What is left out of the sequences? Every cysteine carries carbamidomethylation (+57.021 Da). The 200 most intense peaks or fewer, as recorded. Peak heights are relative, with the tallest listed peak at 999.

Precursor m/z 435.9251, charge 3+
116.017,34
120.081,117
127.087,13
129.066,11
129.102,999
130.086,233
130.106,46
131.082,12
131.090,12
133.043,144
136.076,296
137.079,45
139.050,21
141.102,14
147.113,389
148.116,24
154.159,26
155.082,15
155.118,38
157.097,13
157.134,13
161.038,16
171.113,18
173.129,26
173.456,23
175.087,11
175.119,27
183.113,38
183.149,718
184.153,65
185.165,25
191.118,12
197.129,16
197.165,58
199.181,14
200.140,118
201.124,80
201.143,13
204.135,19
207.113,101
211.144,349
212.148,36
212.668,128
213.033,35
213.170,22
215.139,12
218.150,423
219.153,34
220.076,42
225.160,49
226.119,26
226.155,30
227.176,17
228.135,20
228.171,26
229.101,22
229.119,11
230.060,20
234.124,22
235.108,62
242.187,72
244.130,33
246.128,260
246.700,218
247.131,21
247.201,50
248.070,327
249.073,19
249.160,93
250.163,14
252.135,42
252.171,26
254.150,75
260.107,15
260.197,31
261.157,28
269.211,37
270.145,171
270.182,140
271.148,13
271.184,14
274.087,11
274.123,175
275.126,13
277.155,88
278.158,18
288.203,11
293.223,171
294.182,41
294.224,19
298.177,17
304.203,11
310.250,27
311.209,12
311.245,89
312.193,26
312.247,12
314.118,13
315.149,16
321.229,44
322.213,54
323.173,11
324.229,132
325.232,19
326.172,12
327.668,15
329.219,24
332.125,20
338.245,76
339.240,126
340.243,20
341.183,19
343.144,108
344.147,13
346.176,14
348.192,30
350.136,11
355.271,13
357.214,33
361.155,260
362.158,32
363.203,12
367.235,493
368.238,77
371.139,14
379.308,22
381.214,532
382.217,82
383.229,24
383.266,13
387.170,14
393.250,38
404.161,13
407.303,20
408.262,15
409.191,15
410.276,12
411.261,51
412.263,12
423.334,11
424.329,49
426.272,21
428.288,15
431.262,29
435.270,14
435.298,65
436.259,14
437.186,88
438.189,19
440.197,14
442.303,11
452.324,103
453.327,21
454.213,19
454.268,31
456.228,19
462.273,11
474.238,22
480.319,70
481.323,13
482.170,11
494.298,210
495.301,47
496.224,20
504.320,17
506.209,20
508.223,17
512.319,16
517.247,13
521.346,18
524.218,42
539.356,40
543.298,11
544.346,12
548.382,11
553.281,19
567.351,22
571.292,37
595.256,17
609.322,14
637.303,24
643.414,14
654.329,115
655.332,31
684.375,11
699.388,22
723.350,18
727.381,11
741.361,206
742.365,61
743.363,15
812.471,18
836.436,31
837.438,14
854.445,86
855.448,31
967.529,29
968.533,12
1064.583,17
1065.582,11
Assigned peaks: [(129.10, "y(1)-18"), (130.09, "y(1)-17"), (130.11, "y(1)-18+i"), (131.09, "y(1)-17+i"), (133.04, "immonium C(cam)"), (136.08, "immonium Y"), (137.08, "immonium Y+i"), (147.11, "y(1)"), (148.12, "y(1)+i"), (200.14, "y(2)-18"), (201.12, "y(2)-17"), (201.14, "y(2)-18+i"), (218.15, "y(2)"), (219.15, "y(2)+i"), (225.16, "b(2)-17"), (242.19, "b(2)"), (311.25, "a(3)"), (312.25, "a(3)+i"), (321.23, "b(3)-18"), (322.21, "b(3)-17"), (324.23, "PIL internal"), (325.23, "PIL internal+i"), (327.67, "y(5)(2+)"), (339.24, "b(3)"), (340.24, "b(3)+i"), (343.14, "LSC-18 internal"), (344.15, "LSC-18 internal+i"), (348.19, "IYA internal"), (361.16, "LSC internal"), (362.16, "LSC internal+i"), (363.20, "y(3)-18"), (381.21, "y(3)"), (382.22, "y(3)+i"), (411.26, "PILS internal"), (412.26, "PILS internal+i"), (424.33, "a(4)"), (437.19, "CIY internal"), (438.19, "CIY internal+i"), (452.32, "b(4)"), (453.33, "b(4)+i"), (474.24, "ILSC internal"), (494.30, "y(4)"), (495.30, "y(4)+i"), (508.22, "CIYA internal"), (524.22, "SCIY internal"), (548.38, "b(5)-17"), (571.29, "PILSC internal"), (637.30, "y(5)-17"), (654.33, "y(5)"), (655.33, "y(5)+i"), (684.38, "PILSCI internal"), (723.35, "y(6)-18"), (741.36, "y(6)"), (742.37, "y(6)+i"), (743.36, "y(6)+2i"), (812.47, "b(7)"), (836.44, "y(7)-18"), (837.44, "y(7)-18+i"), (854.45, "y(7)"), (855.45, "y(7)+i"), (967.53, "y(8)"), (968.53, "y(8)+i"), (1064.58, "y(9)"), (1065.58, "y(9)+i")]
Best match: IKPILSCIYAK - very strong, 99%
Chemical formula: C61H104N14O15S | Calculated monoisotopic mass: 1304.7526 Da | Precursor error: +0.6 ppm | Matched intensity: 49% | Backbone bonds with an ion: 9 of 10 | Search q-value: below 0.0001 | From protein: DNA polymerase III, beta subunit (dnaN, D5RFT5) | Taxon: Fusobacterium nucleatum | Measured neutral mass: 1304.753 Da

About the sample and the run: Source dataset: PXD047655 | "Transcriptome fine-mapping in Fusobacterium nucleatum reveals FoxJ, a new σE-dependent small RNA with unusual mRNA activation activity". This one is from Fusobacterium nucleatum subsp. nucleatum ATCC 23726. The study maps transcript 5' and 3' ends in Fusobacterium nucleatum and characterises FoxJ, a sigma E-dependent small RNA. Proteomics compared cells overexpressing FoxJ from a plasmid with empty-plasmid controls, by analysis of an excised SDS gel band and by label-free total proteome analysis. Sample conditions: strain: ATCC 23726; material: cells; genome: NZ_CP028109.1. The sample was digested using trypsin. Instrument: Orbitrap Fusion (fragmentation by HCD).